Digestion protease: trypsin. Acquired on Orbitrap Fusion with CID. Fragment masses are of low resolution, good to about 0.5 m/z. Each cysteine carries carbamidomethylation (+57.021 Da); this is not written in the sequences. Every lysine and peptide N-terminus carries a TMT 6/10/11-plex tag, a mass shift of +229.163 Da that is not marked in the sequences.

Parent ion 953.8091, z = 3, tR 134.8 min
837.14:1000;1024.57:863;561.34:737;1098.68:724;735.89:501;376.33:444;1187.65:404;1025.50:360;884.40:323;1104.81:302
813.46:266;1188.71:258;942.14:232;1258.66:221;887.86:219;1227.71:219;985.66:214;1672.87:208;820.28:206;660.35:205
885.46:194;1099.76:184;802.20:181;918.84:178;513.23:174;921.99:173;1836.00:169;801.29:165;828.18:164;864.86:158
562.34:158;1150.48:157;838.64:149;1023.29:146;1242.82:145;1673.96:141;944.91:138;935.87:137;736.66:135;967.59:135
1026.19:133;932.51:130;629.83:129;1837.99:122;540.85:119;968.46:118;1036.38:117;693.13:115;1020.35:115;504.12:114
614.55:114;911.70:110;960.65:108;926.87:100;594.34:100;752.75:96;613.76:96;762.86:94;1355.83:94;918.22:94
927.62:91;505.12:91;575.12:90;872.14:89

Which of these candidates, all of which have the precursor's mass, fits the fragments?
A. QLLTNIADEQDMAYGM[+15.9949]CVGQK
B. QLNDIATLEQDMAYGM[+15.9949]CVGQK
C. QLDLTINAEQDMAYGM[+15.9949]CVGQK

Option B, QLNDIATLEQDMAYGM[+15.9949]CVGQK. b and y ions matched to peaks: 18 for A, 21 for B and 18 for C.

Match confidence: 0.99
Ions assigned:
y1: 376.33
y3: 561.34
y4: 660.35
y7: 1024.57
y8: 1187.65
y8^2: 594.34
y9: 1258.66
y9^2: 629.83
y11^2: 752.75
b5: 813.46
b6: 884.40
b7: 985.66
b8: 1098.68
b9: 1227.71
b9^2: 614.55
b10: 1355.83
b11^2: 735.89
b12^2: 801.29
b13: 1672.87
b13^2: 837.14
b14: 1836.00
b14^2: 918.84
b18^2: 1150.48
b13-18^2: 828.18
y6 or b7-18: 967.59
b20^2 or y20-18^2: 1242.82
y3+i: 562.34
b6+i: 885.46
y7+i: 1025.50
b8+i: 1099.76
y8+i: 1188.71
b13+i: 1673.96